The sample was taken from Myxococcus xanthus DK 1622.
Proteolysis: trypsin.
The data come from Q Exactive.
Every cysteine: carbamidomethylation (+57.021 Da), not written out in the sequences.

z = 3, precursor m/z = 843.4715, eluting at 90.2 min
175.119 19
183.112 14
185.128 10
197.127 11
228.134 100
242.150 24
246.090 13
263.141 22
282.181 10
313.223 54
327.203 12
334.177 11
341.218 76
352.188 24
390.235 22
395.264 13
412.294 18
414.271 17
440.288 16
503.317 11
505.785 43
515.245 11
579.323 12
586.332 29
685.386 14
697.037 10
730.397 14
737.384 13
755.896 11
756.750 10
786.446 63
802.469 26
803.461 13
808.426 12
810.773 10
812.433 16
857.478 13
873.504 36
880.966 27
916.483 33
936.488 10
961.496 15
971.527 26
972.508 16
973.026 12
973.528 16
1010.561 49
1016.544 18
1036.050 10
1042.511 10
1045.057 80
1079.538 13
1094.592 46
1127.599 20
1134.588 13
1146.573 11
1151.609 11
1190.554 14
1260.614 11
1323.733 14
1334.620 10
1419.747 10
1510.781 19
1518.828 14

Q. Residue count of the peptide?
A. 26 residues long.

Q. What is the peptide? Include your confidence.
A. VGALVGSIAHLSDQAVHAGEIIGSVK 90%

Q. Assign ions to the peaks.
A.
mz,ion
185.13,AL internal
228.13,b3
242.15,GAL internal
313.22,a4
341.22,b4
390.24,y4
412.29,a5
440.29,b5
503.32,y5
505.79,y10++
755.90,y15++
802.47,y8
812.43,y16++
873.50,y9
880.97,y17++
916.48,y18++
973.03,y19++
973.53,y19++ isotope
1010.56,y10
1016.54,y20++
1036.05,y21-H2O++
1045.06,y21++
1094.59,y22++
1419.75,b15
1510.78,y15
1518.83,b16

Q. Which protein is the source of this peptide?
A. Methyl-accepting chemotaxis protein (MXAN_0174, Q1DFW6), residues 343 to 368.